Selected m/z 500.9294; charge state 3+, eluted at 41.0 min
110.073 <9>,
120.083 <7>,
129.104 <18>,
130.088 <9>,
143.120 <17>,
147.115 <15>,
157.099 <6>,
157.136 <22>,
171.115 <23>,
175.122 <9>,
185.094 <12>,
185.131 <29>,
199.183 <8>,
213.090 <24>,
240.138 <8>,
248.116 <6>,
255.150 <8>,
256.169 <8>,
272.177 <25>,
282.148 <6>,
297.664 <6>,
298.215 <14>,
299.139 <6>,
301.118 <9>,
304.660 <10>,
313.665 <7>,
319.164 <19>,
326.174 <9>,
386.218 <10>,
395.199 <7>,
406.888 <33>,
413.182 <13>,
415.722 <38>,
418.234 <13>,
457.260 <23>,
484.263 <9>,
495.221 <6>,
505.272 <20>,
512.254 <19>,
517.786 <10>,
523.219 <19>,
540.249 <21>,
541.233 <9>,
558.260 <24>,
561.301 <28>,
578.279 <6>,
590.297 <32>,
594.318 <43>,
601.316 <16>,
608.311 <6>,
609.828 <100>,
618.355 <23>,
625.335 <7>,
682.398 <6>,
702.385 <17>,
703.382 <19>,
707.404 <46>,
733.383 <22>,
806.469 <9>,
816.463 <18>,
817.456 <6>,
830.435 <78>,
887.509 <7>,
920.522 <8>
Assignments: 129.104 = y(1)-H2O, 130.088 = y(1)-NH3, 147.115 = y(1), 240.138 = b(2)-H2O, 301.118 = internal-DNA, 319.164 = y(3), 326.174 = internal-LPD, 415.722 = y(8)^2, 418.234 = y(4), 505.272 = y(5), 540.249 = b(5)-H2O, 541.233 = b(5)-NH3, 558.260 = b(5), 618.355 = y(6), 733.383 = y(7), 830.435 = y(8)
Leading candidate: EKDNALPDLSVGDK (secure)
Mods: none
Error: +13.1 ppm
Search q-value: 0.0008
Protein: DNA topoisomerase 1 (topA, A0ABP2B1N1)
Observed mass: 1499.766 Da

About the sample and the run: The sample: material: bacterial cells; medium: meat simulation medium; time: exponential growth phase. Digestion was done with trypsin. Instrument = Q Exactive HF-X; fragmentation = HCD.